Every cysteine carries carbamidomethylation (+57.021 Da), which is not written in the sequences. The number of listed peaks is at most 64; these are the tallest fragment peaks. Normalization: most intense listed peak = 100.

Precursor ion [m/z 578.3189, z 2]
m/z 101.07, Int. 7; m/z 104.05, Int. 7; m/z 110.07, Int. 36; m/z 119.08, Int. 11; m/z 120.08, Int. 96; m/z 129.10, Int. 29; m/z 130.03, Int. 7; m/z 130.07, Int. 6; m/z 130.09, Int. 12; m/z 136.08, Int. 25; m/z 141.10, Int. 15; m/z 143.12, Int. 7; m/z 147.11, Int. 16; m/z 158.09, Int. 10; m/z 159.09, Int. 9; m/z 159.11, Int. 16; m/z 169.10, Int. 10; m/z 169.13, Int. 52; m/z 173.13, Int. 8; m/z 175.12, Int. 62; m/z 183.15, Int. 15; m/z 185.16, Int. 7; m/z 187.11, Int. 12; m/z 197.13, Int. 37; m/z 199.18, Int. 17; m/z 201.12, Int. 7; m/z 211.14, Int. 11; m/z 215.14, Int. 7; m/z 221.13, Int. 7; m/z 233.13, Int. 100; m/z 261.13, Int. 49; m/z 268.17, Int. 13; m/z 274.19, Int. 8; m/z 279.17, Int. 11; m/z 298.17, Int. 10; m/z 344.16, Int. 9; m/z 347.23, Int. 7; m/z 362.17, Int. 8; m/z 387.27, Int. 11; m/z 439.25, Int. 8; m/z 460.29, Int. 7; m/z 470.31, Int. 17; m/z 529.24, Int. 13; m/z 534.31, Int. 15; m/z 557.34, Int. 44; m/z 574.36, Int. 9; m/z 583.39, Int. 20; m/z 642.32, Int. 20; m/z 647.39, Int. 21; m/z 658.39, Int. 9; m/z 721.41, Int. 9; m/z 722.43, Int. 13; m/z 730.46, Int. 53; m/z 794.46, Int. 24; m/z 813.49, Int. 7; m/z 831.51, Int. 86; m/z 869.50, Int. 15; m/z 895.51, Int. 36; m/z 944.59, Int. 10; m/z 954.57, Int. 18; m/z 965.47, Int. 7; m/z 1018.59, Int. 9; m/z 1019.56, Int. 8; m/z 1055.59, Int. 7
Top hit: M(+15.99)LTFLM(+15.99)LVR, 0.99
Error: +3.5 ppm
Backbone bonds with an ion: 7 of 8
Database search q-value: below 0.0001
Source protein: Cullin-associated NEDD8-dissociated protein 1 (CAND1, Q86VP6)
Residues: 1121-1129
Fragment matches:
m/z 101.07, Int. 7 unassigned; m/z 104.05, Int. 7 Imm-M; m/z 110.07, Int. 36 unassigned; m/z 119.08, Int. 11 unassigned; m/z 120.08, Int. 96 Imm-F; m/z 129.10, Int. 29 unassigned; m/z 130.03, Int. 7 unassigned; m/z 130.07, Int. 6 unassigned; m/z 130.09, Int. 12 unassigned; m/z 136.08, Int. 25 unassigned; m/z 141.10, Int. 15 unassigned; m/z 143.12, Int. 7 unassigned; m/z 147.11, Int. 16 unassigned; m/z 158.09, Int. 10 y1-17; m/z 159.09, Int. 9 unassigned; m/z 159.11, Int. 16 unassigned; m/z 169.10, Int. 10 unassigned; m/z 169.13, Int. 52 unassigned; m/z 173.13, Int. 8 unassigned; m/z 175.12, Int. 62 y1; m/z 183.15, Int. 15 unassigned; m/z 185.16, Int. 7 unassigned; m/z 187.11, Int. 12 unassigned; m/z 197.13, Int. 37 b2-64; m/z 199.18, Int. 17 unassigned; m/z 201.12, Int. 7 unassigned; m/z 211.14, Int. 11 unassigned; m/z 215.14, Int. 7 unassigned; m/z 221.13, Int. 7 unassigned; m/z 233.13, Int. 100 a2; m/z 261.13, Int. 49 b2; m/z 268.17, Int. 13 unassigned; m/z 274.19, Int. 8 y2; m/z 279.17, Int. 11 unassigned; m/z 298.17, Int. 10 b3-64; m/z 344.16, Int. 9 b3-18; m/z 347.23, Int. 7 unassigned; m/z 362.17, Int. 8 b3; m/z 387.27, Int. 11 y3; m/z 439.25, Int. 8 y7-18(2+); m/z 460.29, Int. 7 unassigned; m/z 470.31, Int. 17 y4-64; m/z 529.24, Int. 13 unassigned; m/z 534.31, Int. 15 y4; m/z 557.34, Int. 44 unassigned; m/z 574.36, Int. 9 unassigned; m/z 583.39, Int. 20 y5-64; m/z 642.32, Int. 20 unassigned; m/z 647.39, Int. 21 y5; m/z 658.39, Int. 9 unassigned; m/z 721.41, Int. 9 unassigned; m/z 722.43, Int. 13 unassigned; m/z 730.46, Int. 53 y6-64; m/z 794.46, Int. 24 y6; m/z 813.49, Int. 7 unassigned; m/z 831.51, Int. 86 y7-64; m/z 869.50, Int. 15 unassigned; m/z 895.51, Int. 36 y7; m/z 944.59, Int. 10 y8-64; m/z 954.57, Int. 18 unassigned; m/z 965.47, Int. 7 unassigned; m/z 1018.59, Int. 9 unassigned; m/z 1019.56, Int. 8 unassigned; m/z 1055.59, Int. 7 unassigned

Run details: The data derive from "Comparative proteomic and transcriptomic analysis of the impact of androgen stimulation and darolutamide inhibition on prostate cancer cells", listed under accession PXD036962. Species sampled: Homo sapiens. Experimental condition: strain: VCaP; material: prostate cancer cell line. Digestion protease: trypsin. Data were collected with HCD fragmentation on Q Exactive Plus.